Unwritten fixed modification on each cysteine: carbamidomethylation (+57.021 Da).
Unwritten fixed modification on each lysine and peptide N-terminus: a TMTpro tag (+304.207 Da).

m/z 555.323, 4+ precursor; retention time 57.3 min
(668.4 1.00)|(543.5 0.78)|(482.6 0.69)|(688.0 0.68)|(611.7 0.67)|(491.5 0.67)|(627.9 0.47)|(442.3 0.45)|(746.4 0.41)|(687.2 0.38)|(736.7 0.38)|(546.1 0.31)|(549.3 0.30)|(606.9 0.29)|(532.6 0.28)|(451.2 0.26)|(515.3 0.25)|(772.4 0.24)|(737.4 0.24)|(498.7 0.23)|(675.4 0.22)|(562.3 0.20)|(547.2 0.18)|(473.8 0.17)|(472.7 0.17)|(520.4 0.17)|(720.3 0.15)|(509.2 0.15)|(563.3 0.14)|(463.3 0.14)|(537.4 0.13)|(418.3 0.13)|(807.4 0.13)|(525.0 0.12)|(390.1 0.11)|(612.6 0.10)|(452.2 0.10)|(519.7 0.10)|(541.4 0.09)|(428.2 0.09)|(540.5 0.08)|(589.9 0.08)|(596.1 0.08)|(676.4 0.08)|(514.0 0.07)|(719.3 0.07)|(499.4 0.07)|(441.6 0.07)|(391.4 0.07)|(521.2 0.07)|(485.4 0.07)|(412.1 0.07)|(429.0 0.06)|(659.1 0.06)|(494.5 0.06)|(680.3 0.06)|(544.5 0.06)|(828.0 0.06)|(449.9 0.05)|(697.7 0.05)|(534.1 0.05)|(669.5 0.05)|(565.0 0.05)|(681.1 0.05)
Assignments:
y1	451.2
y7++	611.7
y8++	668.4
y9++	736.7
y10++	772.4
b2	463.3
b3	562.3
b4	675.4
b5	746.4
b6++	442.3
b7++	498.7
b9++	627.9
b12++	828.0
y1 iso1	452.2
b4 iso1	676.4
Peptide candidates:
1. TGVLAHLEEERDLK	0.99
Modified residues: only the fixed ones
Chemical formula: C85[13C]14H166N22[15N]4O30
Share of listed intensity explained: 37%
Cleavages seen: 9 of 13
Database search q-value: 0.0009
From protein: Myosin-11 (MYH11, P35749)
Protein's organism: Homo sapiens

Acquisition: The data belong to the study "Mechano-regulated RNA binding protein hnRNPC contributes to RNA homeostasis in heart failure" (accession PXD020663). The sample was obtained from Homo sapiens. The peptides result from digestion with trypsin. Acquisition details: instrument Orbitrap Fusion Lumos, fragmentation CID. The fragment scans are low resolution (about ±0.5 m/z).